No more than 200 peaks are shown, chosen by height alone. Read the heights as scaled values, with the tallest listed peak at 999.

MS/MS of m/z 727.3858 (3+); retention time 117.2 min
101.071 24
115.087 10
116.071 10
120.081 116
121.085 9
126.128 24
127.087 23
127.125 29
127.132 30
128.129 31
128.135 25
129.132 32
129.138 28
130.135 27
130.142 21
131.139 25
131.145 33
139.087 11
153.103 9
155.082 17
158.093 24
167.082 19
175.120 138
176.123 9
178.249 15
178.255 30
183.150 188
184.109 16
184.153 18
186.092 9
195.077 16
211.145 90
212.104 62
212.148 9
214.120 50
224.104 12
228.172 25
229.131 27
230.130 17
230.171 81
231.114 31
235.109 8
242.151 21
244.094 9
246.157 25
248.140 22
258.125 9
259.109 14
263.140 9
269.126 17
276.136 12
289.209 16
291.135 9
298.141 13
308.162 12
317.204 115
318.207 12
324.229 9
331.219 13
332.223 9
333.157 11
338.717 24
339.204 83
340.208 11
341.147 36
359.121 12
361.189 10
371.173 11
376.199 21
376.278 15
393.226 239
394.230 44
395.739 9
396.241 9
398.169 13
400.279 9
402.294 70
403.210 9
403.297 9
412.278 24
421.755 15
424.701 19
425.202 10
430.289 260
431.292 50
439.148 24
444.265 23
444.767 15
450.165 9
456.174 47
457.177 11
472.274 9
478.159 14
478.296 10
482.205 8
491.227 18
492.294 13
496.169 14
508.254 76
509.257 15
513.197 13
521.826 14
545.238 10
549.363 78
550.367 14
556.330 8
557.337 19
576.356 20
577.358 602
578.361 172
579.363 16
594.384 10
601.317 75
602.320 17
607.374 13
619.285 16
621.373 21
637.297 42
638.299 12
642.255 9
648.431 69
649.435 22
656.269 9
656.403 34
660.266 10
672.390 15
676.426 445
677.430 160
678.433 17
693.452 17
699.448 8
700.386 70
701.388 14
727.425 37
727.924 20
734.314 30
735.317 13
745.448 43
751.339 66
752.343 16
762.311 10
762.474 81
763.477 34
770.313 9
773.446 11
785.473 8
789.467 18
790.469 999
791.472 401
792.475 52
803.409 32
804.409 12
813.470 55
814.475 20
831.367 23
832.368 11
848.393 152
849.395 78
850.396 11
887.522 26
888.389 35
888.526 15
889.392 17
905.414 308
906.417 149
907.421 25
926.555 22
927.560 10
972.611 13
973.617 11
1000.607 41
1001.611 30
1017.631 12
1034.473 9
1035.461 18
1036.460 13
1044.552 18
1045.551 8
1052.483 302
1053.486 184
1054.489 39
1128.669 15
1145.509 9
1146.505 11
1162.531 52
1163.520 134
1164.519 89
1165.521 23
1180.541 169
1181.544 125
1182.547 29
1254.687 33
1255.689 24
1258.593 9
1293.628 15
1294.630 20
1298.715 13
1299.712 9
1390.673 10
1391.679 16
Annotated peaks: 101.07 (immonium Q) | 120.08 (immonium F) | 121.09 (immonium F 13C) | 126.13 (reporter) | 127.09 (int. GP-CO) | 127.13 (reporter) | 127.13 (reporter) | 128.13 (reporter) | 128.14 (reporter) | 129.13 (reporter) | 129.14 (reporter) | 130.14 (reporter) | 130.14 (reporter) | 131.14 (reporter) | 131.15 (reporter) | 155.08 (int. GP) | 158.09 (y1-NH3+) | 175.12 (y1+) | 176.12 (y1+ 13C) | 183.15 (int. PL-CO) | 184.11 (int. NP-CO) | 184.15 (int. PL-CO 13C) | 211.15 (int. PL) | 212.10 (int. NP) | 212.15 (int. PL 13C) | 214.12 (int. VN) | 229.13 (y2-NH3+) | 230.17 (whole tag) | 242.15 (int. LQ) | 244.09 (int. NE) | 246.16 (y2+) | 248.14 (int. QF-CO) | 269.13 (int. GPN) | 276.14 (int. QF) | 289.21 (a1+) | 317.20 (b1+) | 318.21 (b1+ 13C) | 333.16 (int. QFG) | 339.20 (int. PLQ) | 340.21 (int. PLQ 13C) | 341.15 (int. PNE) | 359.12 (int. NED) | 361.19 (int. FVN) | 376.20 (y3-NH3+) | 393.23 (y3+) | 394.23 (y3+ 13C) | 398.17 (int. GPNE) | 402.29 (a2+) | 403.30 (a2+ 13C) | 412.28 (b2-H2O+) | 424.70 (y7++) | 425.20 (y7++ 13C) | 430.29 (b2+) | 431.29 (b2+ 13C) | 456.17 (int. PNED) | 457.18 (int. PNED 13C) | 491.23 (y4-NH3+) | 508.25 (y4+) | 509.26 (y4+ 13C) | 549.36 (a3+) | 550.37 (a3+ 13C) | 577.36 (b3+) | 578.36 (b3+ 13C) | 579.36 (b3+ 13C2) | 619.29 (y5-H2O+) | 637.30 (y5+) | 638.30 (y5+ 13C) | 648.43 (a4+) | 649.44 (a4+ 13C) | 676.43 (b4+) | 677.43 (b4+ 13C) | 678.43 (b4+ 13C2) | 734.31 (y6-NH3+) | 735.32 (y6-NH3+ 13C) | 751.34 (y6+) | 752.34 (y6+ 13C) | 762.47 (a5+) | 763.48 (a5+ 13C) | 773.45 (b5-NH3+) | 790.47 (b5+) | 791.47 (b5+ 13C) | 792.48 (b5+ 13C2) | 831.37 (y7-NH3+) | 832.37 (y7-NH3+ 13C) | 848.39 (y7+) | 849.40 (y7+ 13C) | 850.40 (y7+ 13C2) | 887.52 (b6+) | 888.39 (y8-NH3+) | 888.53 (b6+ 13C) | 889.39 (y8-NH3+ 13C) | 905.41 (y8+) | 906.42 (y8+ 13C) | 907.42 (y8+ 13C2) | 972.61 (a7+) | 973.62 (a7+ 13C) | 1000.61 (b7+) | 1001.61 (b7+ 13C) | 1034.47 (y9-H2O+) | 1035.46 (y9-NH3+) | 1036.46 (y9-NH3+ 13C) | 1052.48 (y9+) | 1053.49 (y9+ 13C) | 1054.49 (y9+ 13C2) | 1128.67 (b8+) | 1162.53 (y10-H2O+) | 1163.52 (y10-NH3+) | 1164.52 (y10-NH3+ 13C) | 1165.52 (y10-NH3+ 13C2) | 1180.54 (y10+) | 1181.54 (y10+ 13C) | 1182.55 (y10+ 13C2) | 1293.63 (y11+) | 1294.63 (y11+ 13C) | 1390.67 (y12+) | 1391.68 (y12+ 13C)
Top candidate: [+229.1629]-SIFVNPLQFGPNEDFAR
Probability correct: 0.99
PTMs: a TMT 6/10/11-plex tag on the N-terminus; Chemical formula: C98[13C]4H151N24[15N]O28; Explained intensity: 85%; Source protein: Pantothenate synthetase (panC, B8FZE0); Species: Desulfitobacterium hafniense; Neutral mass: 2179.136 Da; Peptide ends: one end was not made by the enzyme; Stretches of unproven order: none

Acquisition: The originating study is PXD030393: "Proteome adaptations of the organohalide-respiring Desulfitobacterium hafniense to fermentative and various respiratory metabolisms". Origin (species): Desulfitobacterium hafniense DCB-2. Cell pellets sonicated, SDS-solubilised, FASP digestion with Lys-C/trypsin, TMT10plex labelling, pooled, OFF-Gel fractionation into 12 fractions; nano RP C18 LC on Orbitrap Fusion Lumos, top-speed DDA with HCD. Conditions of this sample: strain: DCB-2; material: cells; extract: OFF-Gel peptide fraction; fraction: 02. Proteolysis was carried out with trypsin. The measurements used Orbitrap Fusion Lumos as the mass spectrometer and HCD for fragmentation.